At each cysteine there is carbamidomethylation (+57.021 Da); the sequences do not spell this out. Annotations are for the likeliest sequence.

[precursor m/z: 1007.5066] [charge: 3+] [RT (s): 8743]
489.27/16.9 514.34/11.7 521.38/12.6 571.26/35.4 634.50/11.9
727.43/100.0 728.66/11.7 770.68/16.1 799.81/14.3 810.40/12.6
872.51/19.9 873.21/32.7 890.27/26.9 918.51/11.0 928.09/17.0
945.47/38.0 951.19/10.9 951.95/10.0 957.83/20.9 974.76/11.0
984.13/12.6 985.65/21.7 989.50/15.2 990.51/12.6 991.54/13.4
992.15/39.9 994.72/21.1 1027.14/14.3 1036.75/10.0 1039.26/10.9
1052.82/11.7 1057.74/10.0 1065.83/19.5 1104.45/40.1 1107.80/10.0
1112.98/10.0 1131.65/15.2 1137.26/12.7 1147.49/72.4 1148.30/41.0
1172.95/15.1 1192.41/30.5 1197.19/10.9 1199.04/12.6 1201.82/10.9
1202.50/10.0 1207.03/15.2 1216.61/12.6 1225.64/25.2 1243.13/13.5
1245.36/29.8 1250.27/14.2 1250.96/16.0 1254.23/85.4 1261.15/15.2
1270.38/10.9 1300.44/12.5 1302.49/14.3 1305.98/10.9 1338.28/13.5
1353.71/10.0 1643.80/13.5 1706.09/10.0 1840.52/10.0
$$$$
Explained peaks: 945.47: y(17)^2, 1147.49: y(20)^2, 1197.19: y(21)^2, 1254.23: y(23)^2, 514.34: b(4), 571.26: b(5), 727.43: b(7), 890.27: b(8), 1131.65: b(10), 918.51: b(16)^2, 1270.38: b(23)^2, 1305.98: b(24)^2, 1245.36: y(23)-18^2, 1261.15: b(23)-18^2, 1225.64: y(22)^2 or b(22)-18^2
Putative peptide: (+43.01)-LDELGGVYLQFEEGLETTALFVAATYK
Confidence in the match: 0.40
Measured neutral mass: 3019.498 Da

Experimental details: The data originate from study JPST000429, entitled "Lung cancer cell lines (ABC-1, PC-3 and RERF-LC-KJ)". The sample material stems from Homo sapiens. Recorded for this sample: strain: PC-3; material: cells; health: lung adenocarcinoma. The enzyme used for digestion was trypsin. These are CID spectra acquired on LTQ Orbitrap. Expect fragment mass errors of up to 0.5 m/z.